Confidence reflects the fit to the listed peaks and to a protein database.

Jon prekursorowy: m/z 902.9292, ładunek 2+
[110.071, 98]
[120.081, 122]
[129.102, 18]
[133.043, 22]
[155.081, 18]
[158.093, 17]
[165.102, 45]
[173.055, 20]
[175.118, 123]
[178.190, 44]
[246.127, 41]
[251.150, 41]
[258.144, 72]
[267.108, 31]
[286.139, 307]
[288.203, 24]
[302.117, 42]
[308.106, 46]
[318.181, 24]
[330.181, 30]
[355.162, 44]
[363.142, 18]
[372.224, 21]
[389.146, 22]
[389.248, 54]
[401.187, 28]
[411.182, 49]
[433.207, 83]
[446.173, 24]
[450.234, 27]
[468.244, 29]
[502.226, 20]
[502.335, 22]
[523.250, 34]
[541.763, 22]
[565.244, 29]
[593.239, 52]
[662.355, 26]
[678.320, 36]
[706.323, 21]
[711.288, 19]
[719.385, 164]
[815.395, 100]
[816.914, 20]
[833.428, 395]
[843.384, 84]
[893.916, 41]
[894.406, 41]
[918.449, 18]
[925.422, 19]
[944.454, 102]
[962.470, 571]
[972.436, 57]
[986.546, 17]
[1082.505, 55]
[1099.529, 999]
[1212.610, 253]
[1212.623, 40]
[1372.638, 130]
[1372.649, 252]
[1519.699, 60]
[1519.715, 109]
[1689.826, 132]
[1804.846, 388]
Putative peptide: DGLFC(+57.02)LHENGC(+57.02)ITLR
Chance of being right: 0.99
Not ruled out: nothing close
Formula: C76H121N23O24S2 | Monoisotopic mass: 1803.8396 Da | Intensity explained: 83% | Bonds covered: 13 of 14 | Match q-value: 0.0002 | Residues whose order the peaks leave open: G10-C11
Assigned peaks:
175.118,y1 +R
288.203,y2 +L
389.248,y3 +T
502.335,y4 +I
719.385,y6 +GC(+57.02)
833.428,y7 +N
962.470,y8 +E
1099.529,y9 +H
1212.610,y10 +L
1372.649,y11 +C(+57.02)
1519.715,y12 +F
1689.826,y14 +GL
173.055,b2 +DG
286.139,b3 +L
433.207,b4 +F
593.239,b5 +C(+57.02)
706.323,b6 +L
843.384,b7 +H
158.093,y1-NH3
372.224,y3-NH3
944.454,y8-H2O
1082.505,y9-NH3
678.320,y11-NH3 2+
258.144,a3
565.244,a5
893.916,precursor-H2O 2+
894.406,precursor-NH3 2+
1804.846,precursor
251.150,LH internal
267.108,HE internal
308.106,FC(+57.02) internal
318.181,GLF internal
411.182,C(+57.02)LH internal
110.071,Imm-H
120.081,Imm-F
133.043,Imm-C(cam)

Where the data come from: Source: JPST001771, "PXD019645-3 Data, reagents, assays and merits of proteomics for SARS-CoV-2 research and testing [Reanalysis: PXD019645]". Protease for the digest: trypsin. The measurements were made on Orbitrap Fusion Lumos.